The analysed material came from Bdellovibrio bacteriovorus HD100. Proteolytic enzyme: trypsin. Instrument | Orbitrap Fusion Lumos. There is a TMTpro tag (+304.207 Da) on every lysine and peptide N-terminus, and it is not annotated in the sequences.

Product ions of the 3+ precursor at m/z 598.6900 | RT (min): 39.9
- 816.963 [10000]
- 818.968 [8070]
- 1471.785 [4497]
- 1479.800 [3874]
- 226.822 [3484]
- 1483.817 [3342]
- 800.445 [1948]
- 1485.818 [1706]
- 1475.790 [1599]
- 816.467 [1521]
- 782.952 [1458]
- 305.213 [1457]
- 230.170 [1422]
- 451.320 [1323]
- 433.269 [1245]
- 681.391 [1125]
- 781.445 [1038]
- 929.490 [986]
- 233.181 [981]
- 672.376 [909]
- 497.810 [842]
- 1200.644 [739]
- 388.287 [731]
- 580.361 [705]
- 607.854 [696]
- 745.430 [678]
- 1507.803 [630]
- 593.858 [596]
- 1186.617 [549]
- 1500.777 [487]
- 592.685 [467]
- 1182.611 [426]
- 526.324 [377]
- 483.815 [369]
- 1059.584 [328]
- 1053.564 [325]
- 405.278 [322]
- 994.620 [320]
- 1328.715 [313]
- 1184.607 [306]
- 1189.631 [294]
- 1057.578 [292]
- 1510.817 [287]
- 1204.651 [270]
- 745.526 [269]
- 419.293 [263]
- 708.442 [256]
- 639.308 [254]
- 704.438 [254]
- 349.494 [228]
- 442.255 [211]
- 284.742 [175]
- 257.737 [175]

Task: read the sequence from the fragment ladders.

Precursor m/z = 598.6900, charge = 3+, neutral mass = 1793.048 Da.

With water plus a proton (19.018) as the starting point, the y ladder from the C-terminus reads:
y1 451.320: +432.302 = K(+304.21)
y2 580.361: +129.041 = E
y4 800.445: +220.084 = a gap (could be G + Y, in either order)
y5 929.490: +129.045 = E
MH+ minus the last y ion: 864.57 = a gap (could be K(+304.21) + Q, after taking off the terminal +304.21, in either order)

The b series is read from the N-terminus and starts from a proton (1.007):
b1 433.269: +432.262 = Q with the terminal +304.21
b3 994.620: +561.351 = a gap (could be E + K(+304.21), in either order)

Given the precursor mass, the b ion at 433.269 and the y ion at 929.490 break bonds that are 432.30 apart: K(+304.21)

Reading, N- to C-terminus: QKE{220.084}EK (unresolved stretches are given as masses).

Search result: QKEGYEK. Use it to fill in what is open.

Gap 220.084 -> GY (220.085)
Calculated mass 1793.050 Da; observed 1793.048 Da.

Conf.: high
Peak annotations:
305.213 intact tag
405.278 a1
433.269 b1
451.320 y1
497.810 b3^2
526.324 b4^2
580.361 y2
592.685 precursor-H2O^3
607.854 b5^2
672.376 b6^2
681.391 y6^2
800.445 y4
929.490 y5
994.620 b3